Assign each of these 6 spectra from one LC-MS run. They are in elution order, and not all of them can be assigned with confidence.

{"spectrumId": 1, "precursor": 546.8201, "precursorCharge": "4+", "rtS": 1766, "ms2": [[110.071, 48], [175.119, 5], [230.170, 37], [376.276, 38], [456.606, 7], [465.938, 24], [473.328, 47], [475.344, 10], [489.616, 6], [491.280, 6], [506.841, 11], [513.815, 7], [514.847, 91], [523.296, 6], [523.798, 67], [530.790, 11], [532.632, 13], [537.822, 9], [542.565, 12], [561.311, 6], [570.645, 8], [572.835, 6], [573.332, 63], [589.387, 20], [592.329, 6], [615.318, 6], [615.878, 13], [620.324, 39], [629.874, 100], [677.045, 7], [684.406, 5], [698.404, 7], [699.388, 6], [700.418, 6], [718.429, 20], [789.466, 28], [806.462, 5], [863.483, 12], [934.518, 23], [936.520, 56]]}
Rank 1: [TMT6plex]-K[TMT6plex]TQN[Deamidated]DVLHAENVK[TMT6plex] [favoured] or [TMT6plex]-K[TMT6plex]TQ[Deamidated]NDVLHAENVK[TMT6plex] [outside chance]
Annotation for the first candidate: b7++ at 629.874; b5++ at 523.798; b6++ at 573.332; Imm-H at 110.071; y1 at 376.276; whole tag at 230.170; y5 at 789.466; b8+++ at 465.938; y4 at 718.429; y3 at 589.387; b10+++ at 532.632; parent-NH3++++ at 542.565; y2 at 475.344; b11+++ at 570.645; b8++ at 698.404; b9+++ at 489.616; y4-H2O at 700.418

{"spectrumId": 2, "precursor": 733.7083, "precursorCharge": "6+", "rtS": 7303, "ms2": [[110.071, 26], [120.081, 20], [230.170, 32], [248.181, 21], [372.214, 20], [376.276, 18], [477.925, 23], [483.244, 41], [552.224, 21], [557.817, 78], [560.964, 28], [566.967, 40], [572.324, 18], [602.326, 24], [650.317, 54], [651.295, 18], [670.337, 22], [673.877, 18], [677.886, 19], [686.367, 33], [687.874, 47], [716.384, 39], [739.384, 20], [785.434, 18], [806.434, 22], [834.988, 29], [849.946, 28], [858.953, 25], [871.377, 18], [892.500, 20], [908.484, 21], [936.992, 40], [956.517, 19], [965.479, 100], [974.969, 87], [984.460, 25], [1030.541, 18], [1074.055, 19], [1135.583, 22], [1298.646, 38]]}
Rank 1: [TMT6plex]-THSDSK[TMT6plex]PYGPTSVGLDFSLPGMEHVYGIPEHAENLR picked at isotope +1 [probable]
Annotation: y8 at 965.479; y17++ at 974.969; b6++ at 557.817; y17+++ at 650.317; b8++ at 687.874; y8++ at 483.244; b14++ at 936.992; b9++ at 716.384; y11 at 1298.646; whole tag at 230.170; b12-H2O++ at 849.946; Imm-H at 110.071; b12++ at 858.953; y5 at 602.326; b9+++ at 477.925; y10 at 1135.583; b11-H2O++ at 806.434; b4 at 670.337; int. PGMEH at 552.224; b13++ at 908.484; b6+++ at 372.214; y6 at 739.384; Imm-F at 120.081; int. PGMEHV at 651.295

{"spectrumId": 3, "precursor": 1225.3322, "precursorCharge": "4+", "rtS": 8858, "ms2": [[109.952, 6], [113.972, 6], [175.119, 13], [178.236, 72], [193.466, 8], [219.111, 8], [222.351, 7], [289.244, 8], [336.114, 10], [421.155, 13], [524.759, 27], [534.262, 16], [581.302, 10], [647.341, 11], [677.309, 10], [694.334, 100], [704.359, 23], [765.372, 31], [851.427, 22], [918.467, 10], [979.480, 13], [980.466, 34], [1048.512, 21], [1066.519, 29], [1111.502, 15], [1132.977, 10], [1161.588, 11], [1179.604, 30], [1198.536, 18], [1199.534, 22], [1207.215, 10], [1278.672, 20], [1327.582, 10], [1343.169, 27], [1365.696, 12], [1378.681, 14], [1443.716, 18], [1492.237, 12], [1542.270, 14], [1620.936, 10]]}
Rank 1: [TMT6plex]-LC[Carbamidomethyl]GSGFQSIVSGC[Carbamidomethyl]Q[Deamidated]EIC[Carbamidomethyl]VK[TMT6plex]DAEVVLC[Carbamidomethyl]GGTESMSQAPYC[Carbamidomethyl]VR [uncertain] or [TMT6plex]-LC[Carbamidomethyl]GSGFQSIVSGC[Carbamidomethyl]QEIC[Carbamidomethyl]VK[TMT6plex]DAEVVLC[Carbamidomethyl]GGTESMSQAPYC[Carbamidomethyl]VR picked at isotope +1 [outside chance]
Annotation for the first candidate: y5 at 694.334; y8 at 980.466; y6 at 765.372; b9 at 1179.604; b8 at 1066.519; b20++ at 1343.169; b5 at 704.359; b6 at 851.427; y10 M+1 at 1199.534; b8-H2O at 1048.512; b10 at 1278.672; y10 at 1198.536; y9 at 1111.502; b24++ at 1542.270; b21++ at 1378.681; b7 at 979.480; y1 at 175.119; int. PYC[Carbamidomethyl] at 421.155; b11 at 1365.696; b4 at 647.341; b9-H2O at 1161.588; y11 at 1327.582; y5-NH3 at 677.309

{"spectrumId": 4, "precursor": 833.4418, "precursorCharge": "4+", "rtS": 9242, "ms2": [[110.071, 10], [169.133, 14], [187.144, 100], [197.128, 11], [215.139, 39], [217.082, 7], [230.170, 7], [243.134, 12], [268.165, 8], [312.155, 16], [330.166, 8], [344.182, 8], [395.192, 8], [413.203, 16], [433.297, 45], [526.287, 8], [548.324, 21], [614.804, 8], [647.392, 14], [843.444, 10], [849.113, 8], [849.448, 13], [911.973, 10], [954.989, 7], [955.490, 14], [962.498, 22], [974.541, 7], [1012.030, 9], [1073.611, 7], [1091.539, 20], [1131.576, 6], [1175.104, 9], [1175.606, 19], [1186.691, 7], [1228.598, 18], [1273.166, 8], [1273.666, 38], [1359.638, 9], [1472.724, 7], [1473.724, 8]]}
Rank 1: TIESILEPVAQQISHLVIMHEEGEVDGK[TMT6plex] [probable]
Annotation: a2 at 187.144; y2 at 433.297; b2 at 215.139; y7 at 962.498; y3 at 548.324; y8 at 1091.539; y19++ M+1 at 1175.606; y9 at 1228.598; b4-H2O at 413.203; int. IES-H2O at 312.155; y15++ M+1 at 955.490; y4 at 647.392; y21+++ M+1 at 849.448; int. IE at 243.134; b2-H2O at 197.128; Imm-H at 110.071; y10 at 1359.638; y19++ at 1175.104; y9++ at 614.804; b5-H2O at 526.287; int. PVA at 268.165; b3 at 344.182; y21++ at 1273.166; y11 M+1 at 1473.724; y21+++ at 849.113; int. IES at 330.166; y15++ at 954.989; y11 at 1472.724; int. ES at 217.082; whole tag at 230.170

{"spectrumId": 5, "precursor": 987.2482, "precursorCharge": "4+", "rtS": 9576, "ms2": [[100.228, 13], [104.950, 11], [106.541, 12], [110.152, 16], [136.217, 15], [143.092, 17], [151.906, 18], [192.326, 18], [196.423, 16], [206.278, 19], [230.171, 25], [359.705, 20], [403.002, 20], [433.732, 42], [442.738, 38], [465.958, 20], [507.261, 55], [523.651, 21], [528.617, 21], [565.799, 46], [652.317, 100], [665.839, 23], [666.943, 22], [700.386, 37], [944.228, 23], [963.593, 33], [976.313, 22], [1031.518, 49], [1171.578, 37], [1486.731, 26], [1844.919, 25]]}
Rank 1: [TMT6plex]-GENVATTEVAEALESLDFVQEVNVYGVTVPGHEGR picked at isotope +1 [uncertain]
Annotation: y6 at 652.317; b8 at 1031.518; b5 at 700.386; y11 at 1171.578; whole tag at 230.171

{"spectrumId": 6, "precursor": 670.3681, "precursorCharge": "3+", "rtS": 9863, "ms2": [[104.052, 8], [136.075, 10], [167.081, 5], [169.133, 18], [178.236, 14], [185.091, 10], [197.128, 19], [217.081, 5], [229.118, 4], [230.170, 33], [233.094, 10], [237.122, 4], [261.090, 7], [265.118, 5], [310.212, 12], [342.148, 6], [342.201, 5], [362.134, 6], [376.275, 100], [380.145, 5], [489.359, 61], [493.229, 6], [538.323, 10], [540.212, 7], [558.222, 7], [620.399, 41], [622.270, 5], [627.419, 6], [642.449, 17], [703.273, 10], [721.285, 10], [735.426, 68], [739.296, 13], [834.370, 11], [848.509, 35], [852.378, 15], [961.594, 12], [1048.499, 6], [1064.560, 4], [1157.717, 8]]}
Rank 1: EMVDTYLPVILDMIK[TMT6plex] [secure]
Annotation: y1 at 376.275; y4 at 735.426; y2 at 489.359; y3 at 620.399; y5 at 848.509; whole tag at 230.170; int. PV at 197.128; int. PV-CO at 169.133; b7 at 852.378; b6 at 739.296; int. LPV at 310.212; y6 at 961.594; b7-H2O at 834.370; a2 at 233.094; int. PVILD at 538.323; b6-H2O at 721.285; Imm-Y at 136.075; y8 at 1157.717; Imm-M at 104.052; b2 at 261.090; b5-H2O at 558.222; b9 at 1048.499; int. DTY-H2O at 362.134; int. DTYL at 493.229; b3-H2O at 342.148; int. DT at 217.081; int. DTY at 380.145; int. TY at 265.118; int. ILD at 342.201; int. TY-CO at 237.122; int. LD at 229.118

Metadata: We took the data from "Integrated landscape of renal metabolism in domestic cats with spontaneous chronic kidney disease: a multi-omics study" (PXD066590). Sample species: Felis catus. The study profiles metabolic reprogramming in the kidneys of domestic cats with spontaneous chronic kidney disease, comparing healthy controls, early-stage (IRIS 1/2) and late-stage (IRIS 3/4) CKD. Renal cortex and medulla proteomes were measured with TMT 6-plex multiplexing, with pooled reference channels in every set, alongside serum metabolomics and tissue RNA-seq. Sample details: material: kidney medulla. The proteins underwent trypsin digestion. Instrument for these spectra: Orbitrap Fusion Lumos.